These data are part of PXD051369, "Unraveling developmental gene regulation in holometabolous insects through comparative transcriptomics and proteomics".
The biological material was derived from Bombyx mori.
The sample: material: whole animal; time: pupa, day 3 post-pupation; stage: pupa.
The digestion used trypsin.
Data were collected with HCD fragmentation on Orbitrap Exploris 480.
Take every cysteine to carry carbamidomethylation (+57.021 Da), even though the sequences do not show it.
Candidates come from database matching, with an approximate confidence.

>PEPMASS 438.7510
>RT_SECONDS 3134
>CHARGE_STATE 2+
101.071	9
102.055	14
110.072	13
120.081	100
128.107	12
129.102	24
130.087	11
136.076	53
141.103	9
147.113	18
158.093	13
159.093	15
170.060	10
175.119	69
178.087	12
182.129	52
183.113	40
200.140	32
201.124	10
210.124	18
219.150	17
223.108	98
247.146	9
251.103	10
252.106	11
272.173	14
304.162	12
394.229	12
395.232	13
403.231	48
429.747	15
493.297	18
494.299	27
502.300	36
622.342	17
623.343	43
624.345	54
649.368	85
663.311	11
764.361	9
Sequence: QVFVVER (99%)
Modified residues: none; Formula: C40H65N11O11; Calculated mass: 875.4865 Da; Intensity explained: 44%; Bonds covered: 5 of 6; Protein's organism: Bombyx mori; Residues the ladder does not order: Q1-V2
Fragment matches: 101.071 is a1+; 102.055 is immonium E; 120.081 is immonium F; 158.093 is y1-NH3+; 175.119 is y1+; 200.140 is a2+; 210.124 is b2-H2O+; 219.150 is VF-CO internal; 247.146 is VF internal; 304.162 is y2+; 403.231 is y3+; 429.747 is parent-H2O++; 502.300 is y4+; 649.368 is y5+